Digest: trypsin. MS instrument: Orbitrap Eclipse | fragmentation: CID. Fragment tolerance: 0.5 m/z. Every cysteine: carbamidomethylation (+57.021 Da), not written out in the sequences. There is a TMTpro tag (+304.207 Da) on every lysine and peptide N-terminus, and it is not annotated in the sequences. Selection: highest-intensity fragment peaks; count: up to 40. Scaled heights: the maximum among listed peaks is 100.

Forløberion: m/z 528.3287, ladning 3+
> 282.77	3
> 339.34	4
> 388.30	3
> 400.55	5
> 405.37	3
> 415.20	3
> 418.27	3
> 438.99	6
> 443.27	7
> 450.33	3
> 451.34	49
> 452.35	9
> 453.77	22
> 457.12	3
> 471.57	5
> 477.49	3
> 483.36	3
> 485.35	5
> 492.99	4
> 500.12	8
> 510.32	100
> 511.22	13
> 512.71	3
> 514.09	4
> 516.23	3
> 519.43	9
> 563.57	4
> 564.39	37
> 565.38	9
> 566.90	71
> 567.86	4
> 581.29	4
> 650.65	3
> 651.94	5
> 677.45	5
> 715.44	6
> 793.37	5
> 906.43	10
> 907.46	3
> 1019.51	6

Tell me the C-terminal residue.
K, that is, lysine.

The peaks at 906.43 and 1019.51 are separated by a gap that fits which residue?
A gap of 113.08 fits leucine or isoleucine (L/I), residue mass 113.08.

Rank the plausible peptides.
EMLDILIK 99%

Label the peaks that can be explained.
282.77 [y2++], 339.34 [y3++], 388.30 [b4-H2O++], 451.34 [y1], 452.35 [y1 iso1], 453.77 [b5++ or y5++], 510.32 [b6++ or y6++], 564.39 [y2], 565.38 [y2 iso1], 566.90 [b7++], 677.45 [y3], 793.37 [b4], 906.43 [b5], 907.46 [b5 iso1], 1019.51 [b6]

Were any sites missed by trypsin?
None.

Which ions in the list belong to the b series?
b4, b5, b6 and b7.